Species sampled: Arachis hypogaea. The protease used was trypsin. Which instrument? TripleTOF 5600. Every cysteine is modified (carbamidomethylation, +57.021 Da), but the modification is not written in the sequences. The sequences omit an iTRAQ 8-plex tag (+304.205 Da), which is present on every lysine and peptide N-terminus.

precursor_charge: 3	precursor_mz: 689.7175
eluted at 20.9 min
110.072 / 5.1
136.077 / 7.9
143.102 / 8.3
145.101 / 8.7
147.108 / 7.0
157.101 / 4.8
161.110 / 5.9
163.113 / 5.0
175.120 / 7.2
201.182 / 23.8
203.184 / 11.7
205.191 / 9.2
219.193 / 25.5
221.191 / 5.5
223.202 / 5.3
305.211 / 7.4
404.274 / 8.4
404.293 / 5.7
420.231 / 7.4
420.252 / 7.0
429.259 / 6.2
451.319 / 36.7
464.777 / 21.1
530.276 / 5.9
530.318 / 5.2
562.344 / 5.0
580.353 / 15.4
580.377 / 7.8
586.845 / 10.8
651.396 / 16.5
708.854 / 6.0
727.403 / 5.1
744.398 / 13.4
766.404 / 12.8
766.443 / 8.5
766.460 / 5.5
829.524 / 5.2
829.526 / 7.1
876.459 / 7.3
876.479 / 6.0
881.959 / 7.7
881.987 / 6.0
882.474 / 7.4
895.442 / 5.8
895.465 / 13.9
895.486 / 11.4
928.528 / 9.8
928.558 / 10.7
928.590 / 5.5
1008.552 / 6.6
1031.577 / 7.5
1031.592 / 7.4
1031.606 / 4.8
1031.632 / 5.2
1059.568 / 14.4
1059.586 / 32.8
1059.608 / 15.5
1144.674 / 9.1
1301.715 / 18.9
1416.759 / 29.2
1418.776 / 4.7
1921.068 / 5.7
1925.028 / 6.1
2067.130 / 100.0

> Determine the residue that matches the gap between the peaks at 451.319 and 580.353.
A gap of 129.034 fits glutamate (E), residue mass 129.043.

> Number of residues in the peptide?
13 residues.

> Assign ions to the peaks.
y1 = 451.319; y2 = 580.353; y3 = 651.396; y5 = 895.465; y6 = 1008.552; b1 = 420.231; b5++ = 429.259; b6 = 928.558; b6++ = 464.777; b7 = 1059.586; b8++ = 586.845; b9 = 1301.715; b10 = 1416.759; b11++ = 744.398; y2-H2O = 562.344; b4-NH3 = 727.403; b5-H2O++ = 420.252; a7 = 1031.592; precursor = 2067.130; intact tag = 305.211

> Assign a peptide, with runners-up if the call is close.
DRPALAMIEDAEK
Chance of being right: 0.99

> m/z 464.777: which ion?
Peak m/z 464.777 -> b6++: the first 6 residues (DRPALA), charge 2+.

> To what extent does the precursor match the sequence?
Computed m/z 689.7170, giving +0.7 ppm error.